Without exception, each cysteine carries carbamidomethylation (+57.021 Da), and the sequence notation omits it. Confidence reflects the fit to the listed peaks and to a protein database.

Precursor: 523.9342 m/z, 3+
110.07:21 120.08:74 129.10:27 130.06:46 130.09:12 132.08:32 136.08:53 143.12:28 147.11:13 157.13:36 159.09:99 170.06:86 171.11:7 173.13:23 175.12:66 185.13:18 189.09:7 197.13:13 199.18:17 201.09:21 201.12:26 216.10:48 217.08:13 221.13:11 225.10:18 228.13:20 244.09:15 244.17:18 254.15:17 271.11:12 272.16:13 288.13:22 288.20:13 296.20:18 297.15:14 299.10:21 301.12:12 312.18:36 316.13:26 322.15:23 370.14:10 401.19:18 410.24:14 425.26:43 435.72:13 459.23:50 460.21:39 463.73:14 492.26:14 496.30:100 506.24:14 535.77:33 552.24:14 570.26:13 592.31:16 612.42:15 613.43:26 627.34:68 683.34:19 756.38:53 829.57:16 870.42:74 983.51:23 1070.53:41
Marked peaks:
175.12	y1 +R
312.18	y2 +H
425.26	y3 +L
496.30	y4 +A
627.34	y5 +M
756.38	y6 +E
870.42	y7 +N
435.72	y7^2
983.51	y8 +L
492.26	y8^2
1070.53	y9 +S
535.77	y9^2
592.31	y10^2 +L
316.13	b2 +WE
683.34	y12-H2O^2
288.13	a2
157.13	internal AL-CO
173.13	internal LS-CO
185.13	internal AL
201.09	internal EA
201.12	internal LS
228.13	internal LN
244.09	internal NE
254.15	internal ALS-H2O
272.16	internal ALS
110.07	immonium H
159.09	immonium W
ID: WEALSLNEMALHR
Estimated confidence: 99%
PTMs: none; Chemical formula: C69H108N20O20S; Calculated mass: 1568.7769 Da; Share of listed intensity explained: 52%

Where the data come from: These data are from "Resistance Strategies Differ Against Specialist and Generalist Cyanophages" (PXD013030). Sample conditions: organism: Synechococcus; treatment: cyanophage infection. Peptides were produced with trypsin as the protease. Run on Q Exactive, fragmented with HCD.